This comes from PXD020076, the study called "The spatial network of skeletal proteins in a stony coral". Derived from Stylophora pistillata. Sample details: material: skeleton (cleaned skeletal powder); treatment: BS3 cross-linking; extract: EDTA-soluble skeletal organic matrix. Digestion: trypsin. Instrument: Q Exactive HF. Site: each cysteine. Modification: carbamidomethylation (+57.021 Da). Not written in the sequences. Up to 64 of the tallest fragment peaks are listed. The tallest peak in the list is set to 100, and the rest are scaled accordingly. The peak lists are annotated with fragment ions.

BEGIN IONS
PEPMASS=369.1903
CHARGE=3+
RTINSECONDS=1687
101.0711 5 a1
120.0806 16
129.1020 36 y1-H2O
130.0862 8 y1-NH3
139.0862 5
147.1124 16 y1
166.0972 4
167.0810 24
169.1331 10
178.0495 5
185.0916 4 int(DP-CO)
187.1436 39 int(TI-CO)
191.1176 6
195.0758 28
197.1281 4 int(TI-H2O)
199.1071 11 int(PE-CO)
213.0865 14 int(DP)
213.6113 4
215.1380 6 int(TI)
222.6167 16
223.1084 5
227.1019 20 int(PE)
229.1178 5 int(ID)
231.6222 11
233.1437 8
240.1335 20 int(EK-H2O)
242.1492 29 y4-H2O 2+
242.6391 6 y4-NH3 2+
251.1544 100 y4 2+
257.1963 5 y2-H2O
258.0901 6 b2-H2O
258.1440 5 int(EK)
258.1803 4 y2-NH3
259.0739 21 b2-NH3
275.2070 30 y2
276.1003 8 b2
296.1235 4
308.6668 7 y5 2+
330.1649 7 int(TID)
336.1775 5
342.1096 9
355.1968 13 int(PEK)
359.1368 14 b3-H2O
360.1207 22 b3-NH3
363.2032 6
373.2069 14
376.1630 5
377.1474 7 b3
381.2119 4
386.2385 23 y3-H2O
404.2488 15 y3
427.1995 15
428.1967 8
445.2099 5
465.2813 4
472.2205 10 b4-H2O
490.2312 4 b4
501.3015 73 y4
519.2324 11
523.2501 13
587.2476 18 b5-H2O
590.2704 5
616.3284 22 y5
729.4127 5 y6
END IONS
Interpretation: QM[+15.9949]TIDPEKK - 99%
Mods: oxidation on M2; Monoisotopic mass: 1104.5485 Da; Error: +0.5 ppm; Cleavages seen: 7 of 8; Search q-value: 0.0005; Protein match: Mammalian ependymin-related protein 1 (EPDR1, A0A2B4S3F7); Observed mass: 1104.549 Da; Residues the ladder does not order: Q1-M2